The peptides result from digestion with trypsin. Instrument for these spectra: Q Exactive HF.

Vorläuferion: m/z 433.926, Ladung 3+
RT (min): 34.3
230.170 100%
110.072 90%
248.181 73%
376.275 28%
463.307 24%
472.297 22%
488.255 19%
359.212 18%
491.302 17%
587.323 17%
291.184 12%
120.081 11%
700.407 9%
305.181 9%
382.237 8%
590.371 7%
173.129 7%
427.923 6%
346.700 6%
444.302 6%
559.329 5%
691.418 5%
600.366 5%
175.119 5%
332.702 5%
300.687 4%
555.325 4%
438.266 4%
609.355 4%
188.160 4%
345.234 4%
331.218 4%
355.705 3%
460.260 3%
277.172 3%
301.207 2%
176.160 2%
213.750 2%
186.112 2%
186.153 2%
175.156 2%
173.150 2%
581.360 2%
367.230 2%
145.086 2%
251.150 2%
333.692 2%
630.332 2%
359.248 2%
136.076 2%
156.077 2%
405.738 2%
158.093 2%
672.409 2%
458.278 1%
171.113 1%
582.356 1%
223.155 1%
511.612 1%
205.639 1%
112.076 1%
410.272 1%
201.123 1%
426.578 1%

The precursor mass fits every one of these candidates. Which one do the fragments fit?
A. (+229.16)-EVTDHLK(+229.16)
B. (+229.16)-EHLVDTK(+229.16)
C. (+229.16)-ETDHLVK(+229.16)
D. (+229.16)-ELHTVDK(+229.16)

Choice D ((+229.16)-ELHTVDK(+229.16)).

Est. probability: 99%
Peak annotations: 110.072 -> imm H, 230.170 -> intact tag, 305.181 -> b3(2+), 331.218 -> a1, 346.700 -> b4-18(2+), 355.705 -> b4(2+), 359.212 -> b1, 359.248 -> y1-17, 376.275 -> y1, 405.738 -> y5-18(2+), 427.923 -> parent-18(3+), 444.302 -> a2, 472.297 -> b2, 491.302 -> y2, 581.360 -> a3, 582.356 -> a3 13C, 590.371 -> y3, 609.355 -> b3, 691.418 -> y4